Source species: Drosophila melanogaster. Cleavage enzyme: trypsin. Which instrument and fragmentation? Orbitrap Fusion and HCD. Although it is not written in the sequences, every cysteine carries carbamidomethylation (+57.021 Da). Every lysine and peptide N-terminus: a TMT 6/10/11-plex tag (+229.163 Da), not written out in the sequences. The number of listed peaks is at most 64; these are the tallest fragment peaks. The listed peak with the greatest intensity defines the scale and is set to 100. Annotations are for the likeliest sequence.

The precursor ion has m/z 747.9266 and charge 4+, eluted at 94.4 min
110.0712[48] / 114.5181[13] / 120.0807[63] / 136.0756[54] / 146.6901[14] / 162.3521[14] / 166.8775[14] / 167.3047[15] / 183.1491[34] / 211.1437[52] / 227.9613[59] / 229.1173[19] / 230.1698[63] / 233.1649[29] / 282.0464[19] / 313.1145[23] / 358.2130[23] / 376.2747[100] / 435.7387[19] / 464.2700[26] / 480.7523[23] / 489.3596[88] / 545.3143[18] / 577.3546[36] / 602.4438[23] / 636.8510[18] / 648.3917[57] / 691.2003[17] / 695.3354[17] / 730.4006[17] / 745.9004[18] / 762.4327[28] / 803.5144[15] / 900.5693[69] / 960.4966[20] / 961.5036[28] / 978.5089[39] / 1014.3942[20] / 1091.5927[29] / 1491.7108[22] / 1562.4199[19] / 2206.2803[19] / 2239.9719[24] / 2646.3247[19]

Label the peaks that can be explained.
376.27	y1
489.36	y2
900.57	y6
120.08	immonium F
230.17	tag ion
648.39	b4
211.14	int(PI)
978.51	b7
577.35	b3
183.15	int(PI-CO)
1091.59	b8
762.43	b5
464.27	b2
358.21	int(PIF)
602.44	y3
960.50	b7-H2O
803.51	y5

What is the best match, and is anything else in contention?
1) SFLANESIVNNAPIFIEPNSLLK - 99%